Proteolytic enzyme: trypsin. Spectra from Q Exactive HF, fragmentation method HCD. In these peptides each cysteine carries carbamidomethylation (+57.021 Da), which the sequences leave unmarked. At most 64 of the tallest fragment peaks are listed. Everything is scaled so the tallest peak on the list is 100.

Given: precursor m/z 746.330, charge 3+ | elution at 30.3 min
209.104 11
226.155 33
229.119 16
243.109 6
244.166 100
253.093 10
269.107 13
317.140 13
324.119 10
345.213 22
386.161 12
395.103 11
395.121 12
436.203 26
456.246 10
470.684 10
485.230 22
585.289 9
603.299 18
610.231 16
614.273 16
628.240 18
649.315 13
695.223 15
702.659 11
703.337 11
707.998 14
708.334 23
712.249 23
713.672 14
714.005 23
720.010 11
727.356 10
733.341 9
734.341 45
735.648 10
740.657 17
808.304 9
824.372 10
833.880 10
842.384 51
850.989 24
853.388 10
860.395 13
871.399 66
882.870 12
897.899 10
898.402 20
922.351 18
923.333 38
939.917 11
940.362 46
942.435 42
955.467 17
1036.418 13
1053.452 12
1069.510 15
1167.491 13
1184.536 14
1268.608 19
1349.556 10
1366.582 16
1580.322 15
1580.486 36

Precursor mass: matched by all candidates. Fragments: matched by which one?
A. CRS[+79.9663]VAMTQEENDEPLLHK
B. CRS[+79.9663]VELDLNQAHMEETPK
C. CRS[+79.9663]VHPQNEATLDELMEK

Answer: B (CRS[+79.9663]VELDLNQAHMEETPK). Matched b and y ions by option: 1 for A, 16 for B and 2 for C.

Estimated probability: 0.99
Matched peaks: 209.104 (int. AH), 226.155 (y2-18), 229.119 (y4-17^2), 243.109 (int. NQ), 244.166 (y2), 269.107 (int. HM), 317.140 (b2), 345.213 (y3), 386.161 (b3-98), 436.203 (y7^2), 456.246 (y4-18), 470.684 (b7^2), 485.230 (b4-98), 585.289 (y5-18), 603.299 (y5), 614.273 (b5-98), 649.315 (y11^2), 695.223 (b5-17), 703.337 (b12-98^2), 712.249 (b5), 713.672 (parent-98^3), 714.005 (parent-98^3 iso1), 727.356 (b6-98), 734.341 (y6), 740.657 (parent-17^3), 808.304 (b6-17), 842.384 (b7-98), 853.388 (y7-18), 871.399 (y7), 897.899 (b15-98^2), 898.402 (b15-98^2 iso1), 922.351 (b7-18), 923.333 (b7-17), 940.362 (b7), 942.435 (y8), 955.467 (b8-98), 1036.418 (b8-17), 1053.452 (b8), 1069.510 (b9-98), 1167.491 (b9), 1184.536 (y10), 1268.608 (b11-98), 1349.556 (b11-17), 1366.582 (b11)